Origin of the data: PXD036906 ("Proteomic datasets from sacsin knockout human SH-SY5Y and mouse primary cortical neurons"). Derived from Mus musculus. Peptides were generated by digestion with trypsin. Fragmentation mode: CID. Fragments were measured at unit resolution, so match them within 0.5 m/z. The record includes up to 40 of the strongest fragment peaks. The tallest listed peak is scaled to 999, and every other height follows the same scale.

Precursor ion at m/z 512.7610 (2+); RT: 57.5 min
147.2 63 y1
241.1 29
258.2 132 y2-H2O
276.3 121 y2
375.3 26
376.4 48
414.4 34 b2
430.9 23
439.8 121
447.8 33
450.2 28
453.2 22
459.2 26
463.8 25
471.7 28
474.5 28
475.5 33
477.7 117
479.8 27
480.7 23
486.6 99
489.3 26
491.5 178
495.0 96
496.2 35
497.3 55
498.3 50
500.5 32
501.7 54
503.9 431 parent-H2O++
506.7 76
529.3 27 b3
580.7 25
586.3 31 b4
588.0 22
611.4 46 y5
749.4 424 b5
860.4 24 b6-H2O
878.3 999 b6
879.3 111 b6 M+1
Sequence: (tmt)-IADGYEQ
ID confidence: 0.95
Competing matches: n/a
Modified residues: a TMT 6/10/11-plex tag on the N-terminus; Elemental formula: C42[13C]4H70N9[15N]O16; Theoretical neutral mass: 1023.5076 Da; Error: -0.1 ppm; Bonds covered: 5 of 6; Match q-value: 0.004; Protein: T-complex protein 1 subunit epsilon (Cct5, P80316); Location: 133-139